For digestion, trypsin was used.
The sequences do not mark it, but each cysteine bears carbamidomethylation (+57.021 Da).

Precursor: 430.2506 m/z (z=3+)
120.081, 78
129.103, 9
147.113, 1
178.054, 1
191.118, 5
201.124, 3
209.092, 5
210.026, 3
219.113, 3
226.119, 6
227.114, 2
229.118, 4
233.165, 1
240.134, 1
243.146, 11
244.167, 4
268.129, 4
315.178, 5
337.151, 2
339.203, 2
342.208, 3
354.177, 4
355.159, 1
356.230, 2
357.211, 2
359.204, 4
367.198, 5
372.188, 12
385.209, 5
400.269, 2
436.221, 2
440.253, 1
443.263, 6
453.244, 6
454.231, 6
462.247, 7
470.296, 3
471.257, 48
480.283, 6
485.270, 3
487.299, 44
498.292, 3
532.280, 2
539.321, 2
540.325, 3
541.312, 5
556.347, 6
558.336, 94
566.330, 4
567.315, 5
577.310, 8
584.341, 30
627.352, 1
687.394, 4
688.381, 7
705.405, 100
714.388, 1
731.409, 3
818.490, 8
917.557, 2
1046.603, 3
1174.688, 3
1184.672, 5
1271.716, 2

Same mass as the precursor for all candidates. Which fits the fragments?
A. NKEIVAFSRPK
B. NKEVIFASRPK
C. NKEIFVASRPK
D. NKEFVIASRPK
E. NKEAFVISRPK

Which one? B, NKEVIFASRPK. The number of matched b and y ions is 12 for A, 15 for B, 12 for C, 11 for D and 9 for E.

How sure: high, 99%
Interpreted peaks: {"imm. F": 120.081, "y1-H2O+": 129.103, "y1+": 147.113, "internal FA-CO": 191.118, "internal EV-CO": 201.124, "internal FA": 219.113, "b2-NH3+": 226.119, "internal EV": 229.118, "b2+": 243.146, "y2+": 244.167, "internal ASR": 315.178, "internal KEV-H2O": 339.203, "b3-H2O+": 354.177, "b3-NH3+": 355.159, "internal KEV": 357.211, "b3+": 372.188, "y3+": 400.269, "a4+": 443.263, "b4-H2O+": 453.244, "b4-NH3+": 454.231, "internal FASR": 462.247, "internal KEVI": 470.296, "b4+": 471.257, "y4+": 487.299, "y5-H2O+": 540.325, "y5-NH3+": 541.312, "a5+": 556.347, "y5+": 558.336, "b5-H2O+": 566.330, "b5-NH3+": 567.315, "b5+": 584.341, "y6-H2O+": 687.394, "y6-NH3+": 688.381, "y6+": 705.405, "b6-NH3+": 714.388, "b6+": 731.409, "y7+": 818.490, "y8+": 917.557, "y9+": 1046.603, "y10+": 1174.688}